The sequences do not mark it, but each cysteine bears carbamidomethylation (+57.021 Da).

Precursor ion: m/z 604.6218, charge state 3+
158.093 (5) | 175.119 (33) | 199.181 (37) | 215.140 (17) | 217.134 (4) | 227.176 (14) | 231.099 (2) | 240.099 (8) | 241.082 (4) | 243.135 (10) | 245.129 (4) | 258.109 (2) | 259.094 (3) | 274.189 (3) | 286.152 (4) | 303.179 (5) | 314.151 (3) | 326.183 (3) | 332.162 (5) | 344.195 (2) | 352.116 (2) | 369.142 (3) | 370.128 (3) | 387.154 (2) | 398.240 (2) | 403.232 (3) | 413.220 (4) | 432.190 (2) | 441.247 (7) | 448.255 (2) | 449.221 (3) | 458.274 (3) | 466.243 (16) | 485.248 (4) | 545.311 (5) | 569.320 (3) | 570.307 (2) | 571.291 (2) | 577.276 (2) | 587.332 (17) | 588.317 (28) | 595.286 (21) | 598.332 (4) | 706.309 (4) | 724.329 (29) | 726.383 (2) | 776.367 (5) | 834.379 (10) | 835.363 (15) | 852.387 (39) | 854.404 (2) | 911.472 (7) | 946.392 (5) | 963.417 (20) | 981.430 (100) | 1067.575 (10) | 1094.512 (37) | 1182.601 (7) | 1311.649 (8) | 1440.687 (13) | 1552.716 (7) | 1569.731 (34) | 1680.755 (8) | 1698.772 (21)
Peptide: LEEEEDRGQQLQAE[Dehydrated]R
Est. probability: 90%
Elemental formula: C73H118N24O30; Calculated mass: 1810.8446 Da; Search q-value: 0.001; Precursor neutral mass: 1810.844 Da
Peak identities:
158.093 (5) (y(1)-NH3) | 175.119 (33) (y(1)) | 199.181 (37) (?) | 215.140 (17) (a(2)) | 217.134 (4) (?) | 227.176 (14) (?) | 231.099 (2) (?) | 240.099 (8) (?) | 241.082 (4) (?) | 243.135 (10) (b(2)) | 245.129 (4) (?) | 258.109 (2) (?) | 259.094 (3) (?) | 274.189 (3) (?) | 286.152 (4) (y(2)) | 303.179 (5) (?) | 314.151 (3) (?) | 326.183 (3) (?) | 332.162 (5) (?) | 344.195 (2) (?) | 352.116 (2) (?) | 369.142 (3) (?) | 370.128 (3) (?) | 387.154 (2) (?) | 398.240 (2) (?) | 403.232 (3) (?) | 413.220 (4) (?) | 432.190 (2) (?) | 441.247 (7) (QLQA internal) | 448.255 (2) (?) | 449.221 (3) (?) | 458.274 (3) (?) | 466.243 (16) (?) | 485.248 (4) (y(4)) | 545.311 (5) (?) | 569.320 (3) (?) | 570.307 (2) (?) | 571.291 (2) (?) | 577.276 (2) (?) | 587.332 (17) (?) | 588.317 (28) (?) | 595.286 (21) (?) | 598.332 (4) (y(5)) | 706.309 (4) (?) | 724.329 (29) (?) | 726.383 (2) (?) | 776.367 (5) (y(13)-H2O^2) | 834.379 (10) (?) | 835.363 (15) (?) | 852.387 (39) (?) | 854.404 (2) (?) | 911.472 (7) (y(8)) | 946.392 (5) (?) | 963.417 (20) (?) | 981.430 (100) (?) | 1067.575 (10) (y(9)) | 1094.512 (37) (?) | 1182.601 (7) (y(10)) | 1311.649 (8) (y(11)) | 1440.687 (13) (y(12)) | 1552.716 (7) (y(13)-NH3) | 1569.731 (34) (y(13)) | 1680.755 (8) (y(14)-H2O) | 1698.772 (21) (y(14))

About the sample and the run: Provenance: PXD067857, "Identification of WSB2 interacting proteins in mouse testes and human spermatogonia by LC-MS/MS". The study's record names Homo sapiens and Mus musculus. Sample details: material: testis lysate; treatment: anti-WSB2 pull-down. Digestion: trypsin. Data were collected on Orbitrap Fusion Lumos. Fragment peaks have been charge-reduced to 1+ wherever their charge could be determined.